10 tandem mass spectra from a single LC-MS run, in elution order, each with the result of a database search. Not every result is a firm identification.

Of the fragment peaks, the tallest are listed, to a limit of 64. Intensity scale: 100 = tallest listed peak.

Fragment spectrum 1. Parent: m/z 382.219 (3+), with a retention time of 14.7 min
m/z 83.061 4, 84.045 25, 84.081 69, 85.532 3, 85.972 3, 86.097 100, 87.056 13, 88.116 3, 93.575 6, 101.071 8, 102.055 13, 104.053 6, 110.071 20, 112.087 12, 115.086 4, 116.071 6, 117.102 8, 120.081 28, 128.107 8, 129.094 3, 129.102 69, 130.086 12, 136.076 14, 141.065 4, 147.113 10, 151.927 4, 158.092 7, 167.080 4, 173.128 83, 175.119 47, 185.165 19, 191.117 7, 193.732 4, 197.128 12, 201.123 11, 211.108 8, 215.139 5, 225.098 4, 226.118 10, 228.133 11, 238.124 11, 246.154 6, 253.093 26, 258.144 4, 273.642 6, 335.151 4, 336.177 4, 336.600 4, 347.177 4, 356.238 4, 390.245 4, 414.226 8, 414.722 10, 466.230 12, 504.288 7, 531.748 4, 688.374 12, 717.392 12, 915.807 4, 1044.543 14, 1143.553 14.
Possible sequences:
1. SIVQNVNSKR (likely)
Annotation: 86.10 = L/I immonium, 173.13 = a2, 84.08 = K-NH3 immonium, 175.12 = y1, 84.05 = Q-NH3 immonium, 87.06 = N immonium, 112.09 = R-NH3 immonium, 201.12 = b2, 414.72 = y7-NH3^2+, 101.07 = Q immonium, 414.23 = y7-H2O^2+, 158.09 = y1-NH3, 504.29 = y4, 390.25 = y3

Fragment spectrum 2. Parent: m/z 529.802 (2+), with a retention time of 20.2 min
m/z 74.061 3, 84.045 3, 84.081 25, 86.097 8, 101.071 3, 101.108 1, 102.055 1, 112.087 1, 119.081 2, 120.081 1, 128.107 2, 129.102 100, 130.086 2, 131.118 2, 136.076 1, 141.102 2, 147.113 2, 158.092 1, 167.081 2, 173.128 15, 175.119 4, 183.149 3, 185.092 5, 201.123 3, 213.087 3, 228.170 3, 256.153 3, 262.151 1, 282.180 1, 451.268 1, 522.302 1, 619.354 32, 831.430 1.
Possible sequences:
1. VKPDPALYR (likely)
Annotation: 619.35 = y5, 84.08 = K-NH3 immonium, 86.10 = L/I immonium, 175.12 = y1, 228.17 = b2, 831.43 = y7, 158.09 = y1-NH3, 282.18 = int. PAL, 522.30 = y4, 136.08 = Y immonium, 112.09 = R-NH3 immonium, 451.27 = y3, 101.11 = K immonium

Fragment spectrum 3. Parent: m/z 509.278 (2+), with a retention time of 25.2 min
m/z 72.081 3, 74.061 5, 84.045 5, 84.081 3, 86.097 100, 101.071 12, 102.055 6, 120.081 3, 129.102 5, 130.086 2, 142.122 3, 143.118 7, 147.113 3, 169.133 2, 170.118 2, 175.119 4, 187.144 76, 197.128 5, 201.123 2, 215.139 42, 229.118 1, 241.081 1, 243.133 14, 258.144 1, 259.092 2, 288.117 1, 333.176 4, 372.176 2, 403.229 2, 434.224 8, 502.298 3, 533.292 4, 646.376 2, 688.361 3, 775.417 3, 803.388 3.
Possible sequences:
1. IEEIVTGEK (very likely)
Formula: C44H76N10O17
Cleavages seen: 6 of 8
Protein match: Citrate synthase (citZ, A0A0B6AR16)
Annotation: 86.10 = L/I immonium, 215.14 = a2, 243.13 = b2, 434.22 = y4, 102.06 = E immonium, 129.10 = y1-H2O, 74.06 = T immonium, 84.05 = E-H2O immonium, 533.29 = y5, 333.18 = y3, 72.08 = V immonium, 84.08 = K-NH3 immonium, 147.11 = y1, 775.42 = y7, 372.18 = b3, 130.09 = y1-NH3, 259.09 = int. EE, 646.38 = y6, 201.12 = int. VT, 241.08 = int. EE-H2O, 258.14 = y2-H2O, 288.12 = int. TGE
Probable co-eluting peptide: TLDGEVVER (2+, m/z 509.26): 175.12 = y1, 403.23 = y3, 502.30 = y4, 688.36 = y6, 803.39 = y7

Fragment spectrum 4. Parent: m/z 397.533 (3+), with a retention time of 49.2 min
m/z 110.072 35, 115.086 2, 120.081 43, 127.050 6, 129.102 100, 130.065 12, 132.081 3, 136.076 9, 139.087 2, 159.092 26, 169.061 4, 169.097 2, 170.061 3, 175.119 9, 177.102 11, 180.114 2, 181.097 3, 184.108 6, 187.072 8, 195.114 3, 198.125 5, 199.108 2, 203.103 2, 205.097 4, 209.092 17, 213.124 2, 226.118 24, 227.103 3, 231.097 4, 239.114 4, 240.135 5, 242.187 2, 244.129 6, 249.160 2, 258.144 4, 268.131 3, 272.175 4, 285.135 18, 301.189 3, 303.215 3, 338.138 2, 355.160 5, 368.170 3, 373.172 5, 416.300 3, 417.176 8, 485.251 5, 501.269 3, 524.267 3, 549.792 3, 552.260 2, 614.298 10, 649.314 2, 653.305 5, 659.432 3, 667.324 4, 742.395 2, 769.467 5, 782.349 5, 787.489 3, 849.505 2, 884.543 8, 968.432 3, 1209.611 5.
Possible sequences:
1. GDYLKEFYR (toss-up)
Annotation: 120.08 = F immonium, 614.30 = y4, 175.12 = y1, 136.08 = Y immonium, 485.25 = y3, 742.40 = y5

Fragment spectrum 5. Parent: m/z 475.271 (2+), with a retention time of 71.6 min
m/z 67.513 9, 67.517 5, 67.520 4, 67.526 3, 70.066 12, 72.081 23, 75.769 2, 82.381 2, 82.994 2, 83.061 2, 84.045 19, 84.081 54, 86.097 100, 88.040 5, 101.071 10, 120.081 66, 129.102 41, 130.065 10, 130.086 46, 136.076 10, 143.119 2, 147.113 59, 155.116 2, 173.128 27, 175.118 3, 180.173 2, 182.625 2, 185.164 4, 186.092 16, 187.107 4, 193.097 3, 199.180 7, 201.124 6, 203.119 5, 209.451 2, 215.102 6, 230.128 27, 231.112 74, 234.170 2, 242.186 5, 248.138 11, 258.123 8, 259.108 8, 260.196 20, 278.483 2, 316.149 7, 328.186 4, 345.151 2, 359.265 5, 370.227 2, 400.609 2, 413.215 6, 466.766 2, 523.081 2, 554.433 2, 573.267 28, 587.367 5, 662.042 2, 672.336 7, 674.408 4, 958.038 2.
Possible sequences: no peptide assigned

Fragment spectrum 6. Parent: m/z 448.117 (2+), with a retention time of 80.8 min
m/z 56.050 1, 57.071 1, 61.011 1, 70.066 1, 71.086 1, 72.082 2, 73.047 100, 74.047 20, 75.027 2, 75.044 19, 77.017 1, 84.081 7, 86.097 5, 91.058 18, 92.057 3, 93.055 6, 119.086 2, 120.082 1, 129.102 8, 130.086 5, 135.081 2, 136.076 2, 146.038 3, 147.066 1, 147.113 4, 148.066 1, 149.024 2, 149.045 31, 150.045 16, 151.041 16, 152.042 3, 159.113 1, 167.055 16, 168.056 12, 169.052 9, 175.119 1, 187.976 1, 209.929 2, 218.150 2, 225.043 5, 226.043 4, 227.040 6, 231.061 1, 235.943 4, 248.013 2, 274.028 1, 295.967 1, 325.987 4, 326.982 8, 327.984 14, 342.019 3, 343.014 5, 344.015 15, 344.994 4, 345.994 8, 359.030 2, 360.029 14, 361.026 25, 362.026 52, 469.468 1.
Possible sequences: not identified

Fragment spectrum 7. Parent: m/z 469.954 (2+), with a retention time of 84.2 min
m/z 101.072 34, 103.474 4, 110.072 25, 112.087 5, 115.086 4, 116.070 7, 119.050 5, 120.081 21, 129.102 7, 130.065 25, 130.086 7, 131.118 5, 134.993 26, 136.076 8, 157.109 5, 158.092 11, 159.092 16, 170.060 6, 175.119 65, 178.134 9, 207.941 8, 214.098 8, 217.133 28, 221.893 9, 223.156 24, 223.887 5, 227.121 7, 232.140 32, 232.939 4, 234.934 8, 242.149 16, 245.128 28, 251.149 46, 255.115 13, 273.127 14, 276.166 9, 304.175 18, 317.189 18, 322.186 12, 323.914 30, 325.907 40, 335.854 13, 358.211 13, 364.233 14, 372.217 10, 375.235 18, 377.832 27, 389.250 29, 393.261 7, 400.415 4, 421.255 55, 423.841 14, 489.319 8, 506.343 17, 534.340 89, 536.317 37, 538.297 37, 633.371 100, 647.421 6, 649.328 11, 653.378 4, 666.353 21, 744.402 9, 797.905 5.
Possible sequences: unassigned

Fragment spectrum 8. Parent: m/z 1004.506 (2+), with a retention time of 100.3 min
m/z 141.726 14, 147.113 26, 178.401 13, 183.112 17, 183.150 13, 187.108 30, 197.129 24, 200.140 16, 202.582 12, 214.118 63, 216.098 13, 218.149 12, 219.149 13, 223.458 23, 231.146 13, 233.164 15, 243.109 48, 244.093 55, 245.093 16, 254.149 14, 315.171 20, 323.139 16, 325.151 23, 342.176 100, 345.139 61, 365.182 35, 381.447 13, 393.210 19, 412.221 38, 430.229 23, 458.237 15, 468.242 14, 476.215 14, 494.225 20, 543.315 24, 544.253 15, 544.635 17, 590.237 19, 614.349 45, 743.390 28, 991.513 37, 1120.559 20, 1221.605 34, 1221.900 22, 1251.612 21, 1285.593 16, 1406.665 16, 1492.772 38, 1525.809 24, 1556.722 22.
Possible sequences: unidentified

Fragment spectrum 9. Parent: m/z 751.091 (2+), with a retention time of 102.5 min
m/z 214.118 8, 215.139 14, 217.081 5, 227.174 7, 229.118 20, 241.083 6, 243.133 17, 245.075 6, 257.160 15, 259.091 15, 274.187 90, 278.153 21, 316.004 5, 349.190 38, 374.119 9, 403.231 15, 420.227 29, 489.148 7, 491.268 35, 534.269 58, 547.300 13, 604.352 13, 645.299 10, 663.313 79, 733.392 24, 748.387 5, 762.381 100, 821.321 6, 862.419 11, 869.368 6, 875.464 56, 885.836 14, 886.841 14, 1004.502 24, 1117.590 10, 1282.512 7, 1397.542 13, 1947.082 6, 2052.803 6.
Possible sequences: unknown

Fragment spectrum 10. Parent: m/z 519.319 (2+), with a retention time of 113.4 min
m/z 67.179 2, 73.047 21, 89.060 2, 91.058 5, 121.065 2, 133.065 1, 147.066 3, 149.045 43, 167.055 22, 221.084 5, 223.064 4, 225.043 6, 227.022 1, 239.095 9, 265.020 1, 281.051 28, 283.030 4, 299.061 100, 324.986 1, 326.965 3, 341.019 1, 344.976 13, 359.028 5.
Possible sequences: unknown

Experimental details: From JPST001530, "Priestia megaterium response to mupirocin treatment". Biological source: Priestia megaterium NBRC 15308 = ATCC 14581. The study examines the expression of two isoleucyl-tRNA synthetase genes (ileS1, constitutive; ileS2, stress-induced and conferring mupirocin resistance) in Priestia megaterium. Cells were grown under control conditions and with mupirocin, and their proteomes were analysed. Conditions of this sample: strain: NBRC 15308 (ATCC 14581). The sample was digested using trypsin. Acquisition instrument: Q Exactive.